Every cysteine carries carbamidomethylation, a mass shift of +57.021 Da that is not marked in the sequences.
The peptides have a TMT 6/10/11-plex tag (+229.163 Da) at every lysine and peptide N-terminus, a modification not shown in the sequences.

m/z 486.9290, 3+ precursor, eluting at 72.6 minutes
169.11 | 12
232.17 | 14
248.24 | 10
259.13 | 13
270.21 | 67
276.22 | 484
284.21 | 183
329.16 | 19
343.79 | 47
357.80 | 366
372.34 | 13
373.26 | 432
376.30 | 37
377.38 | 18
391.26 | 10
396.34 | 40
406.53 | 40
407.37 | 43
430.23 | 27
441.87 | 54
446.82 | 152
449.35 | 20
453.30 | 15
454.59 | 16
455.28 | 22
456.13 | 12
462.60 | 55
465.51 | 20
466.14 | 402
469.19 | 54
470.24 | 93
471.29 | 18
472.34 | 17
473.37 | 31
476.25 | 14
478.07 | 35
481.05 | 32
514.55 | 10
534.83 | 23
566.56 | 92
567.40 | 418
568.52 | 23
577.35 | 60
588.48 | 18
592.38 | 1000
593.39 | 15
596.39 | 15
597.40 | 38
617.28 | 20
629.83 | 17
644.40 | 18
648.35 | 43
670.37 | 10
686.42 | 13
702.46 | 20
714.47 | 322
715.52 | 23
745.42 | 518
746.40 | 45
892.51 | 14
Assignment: VTHFPAWDTR - 0.99
Bonds covered: 7 of 9
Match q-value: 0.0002
Measured neutral mass: 1457.765 Da
Residues the ladder does not order: V1-T2, T9-R10
Ion assignments:
276.22,y2
577.35,y4
648.35,y5
745.42,y6
373.26,y6 2+
892.51,y7
446.82,y7 2+
430.23,b2
567.40,b3
284.21,b3 2+
714.47,b4
357.80,b4 2+
406.53,b5 2+
441.87,b6 2+
534.83,b7 2+
592.38,b8 2+
568.52,b3 isotope
715.52,b4 isotope
746.40,y6 isotope

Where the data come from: Derived from Homo sapiens. Experimental condition: run type: fraction series; strain: Jurkat; material: cells; health: T-cell acute lymphoblastic leukemia cell line; time: 4 hours; tmt channels: vehicle (DMSO) x3, ALV1 1 µM, ALV2 1 µM; fraction: 14. Enzyme: trypsin. Fragmentation by CID; spectra measured on Orbitrap Fusion Lumos. Fragment masses are of low resolution, good to about 0.5 m/z.